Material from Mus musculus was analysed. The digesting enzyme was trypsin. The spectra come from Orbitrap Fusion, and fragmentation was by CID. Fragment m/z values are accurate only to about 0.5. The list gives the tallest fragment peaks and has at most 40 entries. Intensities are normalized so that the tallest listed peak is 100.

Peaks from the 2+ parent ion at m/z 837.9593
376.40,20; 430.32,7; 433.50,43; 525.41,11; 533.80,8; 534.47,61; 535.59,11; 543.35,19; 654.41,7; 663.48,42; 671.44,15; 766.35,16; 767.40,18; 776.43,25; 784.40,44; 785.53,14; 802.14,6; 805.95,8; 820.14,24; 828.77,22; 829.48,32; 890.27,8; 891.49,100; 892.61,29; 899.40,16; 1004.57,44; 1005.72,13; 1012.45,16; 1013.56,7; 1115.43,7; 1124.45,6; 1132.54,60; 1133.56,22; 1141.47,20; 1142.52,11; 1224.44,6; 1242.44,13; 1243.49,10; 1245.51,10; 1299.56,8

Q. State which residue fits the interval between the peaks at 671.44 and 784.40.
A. The distance between the peaks is 112.96, which fits the residue mass of leucine or isoleucine (L/I), 113.08.

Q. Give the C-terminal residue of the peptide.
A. Lysine, written K.

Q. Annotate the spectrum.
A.
376.40 → y1
430.32 → b4
433.50 → y2
525.41 → b5-H2O
534.47 → y3
535.59 → y3 isotope
543.35 → b5
654.41 → b6-NH3
663.48 → y4
671.44 → b6
766.35 → b7-H2O
767.40 → b7-NH3
776.43 → y5
784.40 → b7
785.53 → b7 isotope
828.77 → precursor-H2O++
891.49 → y6
892.61 → y6 isotope
899.40 → b8
1004.57 → y7
1005.72 → y7 isotope
1012.45 → b9
1013.56 → b9 isotope
1115.43 → y8-NH3
1124.45 → b10-NH3
1132.54 → y8
1133.56 → y8 isotope
1141.47 → b10
1142.52 → b10 isotope
1224.44 → b11-H2O
1242.44 → b11
1243.49 → b11 isotope
1245.51 → y9
1299.56 → b12

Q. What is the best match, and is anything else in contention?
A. VNDTIQIDLETGK(+229.16) (confidence 99%)

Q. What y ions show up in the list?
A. y1, y2, y3, y4, y5, y6, y7, y8 and y9.

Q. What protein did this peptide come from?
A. Small ribosomal subunit protein eS4 (Rps4x, P62702), residues 156 to 168.